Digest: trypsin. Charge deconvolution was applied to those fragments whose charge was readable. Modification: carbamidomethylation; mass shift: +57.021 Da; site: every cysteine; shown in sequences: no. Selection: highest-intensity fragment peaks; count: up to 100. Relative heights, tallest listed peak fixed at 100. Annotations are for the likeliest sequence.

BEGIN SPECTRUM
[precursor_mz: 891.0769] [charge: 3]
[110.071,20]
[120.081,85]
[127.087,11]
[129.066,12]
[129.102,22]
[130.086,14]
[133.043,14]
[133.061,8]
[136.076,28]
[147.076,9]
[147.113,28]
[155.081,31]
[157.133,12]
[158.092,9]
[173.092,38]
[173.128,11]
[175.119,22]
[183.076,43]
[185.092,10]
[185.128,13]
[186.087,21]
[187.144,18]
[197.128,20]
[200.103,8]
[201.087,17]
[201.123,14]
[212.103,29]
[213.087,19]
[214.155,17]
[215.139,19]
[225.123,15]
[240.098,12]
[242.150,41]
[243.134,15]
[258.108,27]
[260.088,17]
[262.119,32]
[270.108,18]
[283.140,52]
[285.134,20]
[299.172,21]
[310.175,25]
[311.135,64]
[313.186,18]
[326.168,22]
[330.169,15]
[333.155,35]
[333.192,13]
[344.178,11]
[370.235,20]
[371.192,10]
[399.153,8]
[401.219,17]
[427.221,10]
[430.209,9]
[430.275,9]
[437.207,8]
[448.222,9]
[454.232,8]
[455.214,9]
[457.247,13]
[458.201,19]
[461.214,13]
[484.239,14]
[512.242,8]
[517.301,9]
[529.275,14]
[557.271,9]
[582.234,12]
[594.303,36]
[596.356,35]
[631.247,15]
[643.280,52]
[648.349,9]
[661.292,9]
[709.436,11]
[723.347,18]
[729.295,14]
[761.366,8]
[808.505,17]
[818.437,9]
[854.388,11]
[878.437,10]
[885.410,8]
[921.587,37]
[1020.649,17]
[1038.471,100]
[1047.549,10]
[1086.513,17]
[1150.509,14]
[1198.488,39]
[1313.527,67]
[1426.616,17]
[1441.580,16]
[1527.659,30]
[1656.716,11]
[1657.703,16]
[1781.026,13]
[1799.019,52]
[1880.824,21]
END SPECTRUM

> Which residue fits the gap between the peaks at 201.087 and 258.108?
Gap: 57.021 | Match: glycine (G) | Residue mass: 57.021

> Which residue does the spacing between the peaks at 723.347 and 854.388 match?
The peaks are 131.041 apart, matching methionine (M) with residue mass 131.040.

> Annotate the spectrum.
1038.471: y8
120.081: Imm-F
1313.527: y10
311.135: b4-18
643.280: b7-18
183.076: b2-18
242.150: int IQ
1198.488: y9
173.092: a2
594.303: y4
333.155: int AFN
262.119: int FN
1527.659: y12
147.113: y1
136.076: Imm-Y
258.108: b3
310.175: y2
129.102: y1-18
186.087: int NA
1880.824: y15-17
299.172: int NAI
197.128: int TI-18
110.071: Imm-H
285.134: int HF
458.201: b5-18
215.139: int TI
187.144: int TI-28
313.186: int AIQ
723.347: y5
1426.616: y11
201.087: b2
214.155: int IQ-28
330.169: int TID
243.134: int IE
225.123: int IE-18
130.086: y1-17
133.043: Imm-C(cam)
185.128: int AI
457.247: y3
129.066: int AG
157.133: int AI-28
582.234: int PSMEH
240.098: b3-18
854.388: y6
1656.716: y13
371.192: int QIE
185.092: int PS
158.092: int NA-28
661.292: b7
147.076: y2-17^2+
200.103: int AGA

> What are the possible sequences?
{"EAGAFNAIQIETIDCPSMEHFYK": 0.99}